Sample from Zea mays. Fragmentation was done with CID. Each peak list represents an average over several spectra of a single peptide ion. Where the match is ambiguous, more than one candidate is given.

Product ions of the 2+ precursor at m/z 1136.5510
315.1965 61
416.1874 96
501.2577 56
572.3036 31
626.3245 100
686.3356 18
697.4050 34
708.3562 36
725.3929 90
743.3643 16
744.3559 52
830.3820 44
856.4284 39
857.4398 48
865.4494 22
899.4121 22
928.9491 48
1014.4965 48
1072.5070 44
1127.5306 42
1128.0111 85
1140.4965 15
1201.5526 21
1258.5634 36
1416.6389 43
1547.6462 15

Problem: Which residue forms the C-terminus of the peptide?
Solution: Lysine, K.

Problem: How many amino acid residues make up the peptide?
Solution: The peptide has 23 residues.

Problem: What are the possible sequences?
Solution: MGINPIVMSAGELESGNAGEPAK, probability 0.99

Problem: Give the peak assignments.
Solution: y3 = 315.1965; y5 = 501.2577; y6 = 572.3036; y7 = 686.3356; y8 = 743.3643; y9 = 830.3820; y11 = 1072.5070; y12 = 1201.5526; y13 = 1258.5634; y15 = 1416.6389; y16 = 1547.6462; y19 2+ = 928.9491; b4 = 416.1874; b6 = 626.3245; b7 = 725.3929; b8 = 856.4284; b10 = 1014.4965; b7-NH3 = 708.3562; a7 = 697.4050; parent-H2O 2+ = 1127.5306; parent-NH3 2+ = 1128.0111